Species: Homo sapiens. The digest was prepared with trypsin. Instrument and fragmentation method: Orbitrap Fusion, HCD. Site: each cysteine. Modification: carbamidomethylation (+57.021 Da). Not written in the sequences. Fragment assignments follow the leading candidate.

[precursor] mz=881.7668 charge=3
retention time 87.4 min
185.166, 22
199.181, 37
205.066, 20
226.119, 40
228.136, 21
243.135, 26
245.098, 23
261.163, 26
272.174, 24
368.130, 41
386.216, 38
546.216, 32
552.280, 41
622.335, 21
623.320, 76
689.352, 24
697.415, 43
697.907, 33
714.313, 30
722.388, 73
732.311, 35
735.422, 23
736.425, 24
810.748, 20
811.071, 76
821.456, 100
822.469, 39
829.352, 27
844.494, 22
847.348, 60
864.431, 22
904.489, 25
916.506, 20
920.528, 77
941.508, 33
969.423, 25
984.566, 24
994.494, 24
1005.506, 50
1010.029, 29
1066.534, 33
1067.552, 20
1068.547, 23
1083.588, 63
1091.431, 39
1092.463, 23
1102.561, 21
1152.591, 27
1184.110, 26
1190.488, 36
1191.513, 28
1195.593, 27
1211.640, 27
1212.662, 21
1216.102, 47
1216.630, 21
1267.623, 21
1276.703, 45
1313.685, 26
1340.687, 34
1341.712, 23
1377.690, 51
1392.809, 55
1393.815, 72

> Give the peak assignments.
552.280 y(4)
623.320 y(5)
722.388 y(6)
821.456 y(7)
920.528 y(8)
1083.588 y(9)
1211.640 y(10)
1340.687 y(11)
546.216 b(6)
732.311 b(8)
847.348 b(9)
1091.431 b(11)
1190.488 b(12)
714.313 b(8)-H2O

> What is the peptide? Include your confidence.
SGGDQTSVDPM[Oxidation]VLEQYVVVANYQK
P(correct): 0.99

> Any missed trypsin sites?
There are none.

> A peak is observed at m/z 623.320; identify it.
Ion y(5) is the peak at m/z 623.320: the last 5 residues (ANYQK), charge 1+.

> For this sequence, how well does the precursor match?
A theoretical m/z of 881.7584 puts the error at +9.5 ppm.